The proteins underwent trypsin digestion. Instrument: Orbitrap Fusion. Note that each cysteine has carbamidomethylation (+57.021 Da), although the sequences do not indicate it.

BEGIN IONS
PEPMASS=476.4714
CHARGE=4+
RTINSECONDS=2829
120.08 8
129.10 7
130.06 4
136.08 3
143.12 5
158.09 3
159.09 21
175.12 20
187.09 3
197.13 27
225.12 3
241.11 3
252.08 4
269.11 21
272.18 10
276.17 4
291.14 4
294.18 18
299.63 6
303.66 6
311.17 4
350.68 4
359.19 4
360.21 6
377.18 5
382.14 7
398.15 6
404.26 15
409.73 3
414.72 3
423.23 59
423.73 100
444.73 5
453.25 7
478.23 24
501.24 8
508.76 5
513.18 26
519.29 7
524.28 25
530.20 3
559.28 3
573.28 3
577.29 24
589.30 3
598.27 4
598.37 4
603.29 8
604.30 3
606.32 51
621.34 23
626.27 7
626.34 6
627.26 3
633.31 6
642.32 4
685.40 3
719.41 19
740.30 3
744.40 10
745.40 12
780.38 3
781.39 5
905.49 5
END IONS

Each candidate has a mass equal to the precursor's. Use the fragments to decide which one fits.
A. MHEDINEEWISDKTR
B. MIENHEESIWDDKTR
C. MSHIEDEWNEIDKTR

MHEDINEEWISDKTR, candidate A. b and y ions matched in the spectrum: 15 for A, 4 for B and 6 for C.

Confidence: 99%
Matched peaks: 175.12 (y1), 276.17 (y2), 404.26 (y3), 519.29 (y4), 606.32 (y5), 303.66 (y5^2), 719.41 (y6), 360.21 (y6^2), 905.49 (y7), 453.25 (y7^2), 269.11 (b2), 398.15 (b3), 513.18 (b4), 626.27 (b5), 740.30 (b6), 158.09 (y1-NH3), 589.30 (y5-NH3), 444.73 (y7-NH3^2), 508.76 (y8-H2O^2), 573.28 (y9-H2O^2), 241.11 (a2), 382.14 (int. HED), 159.09 (immonium W)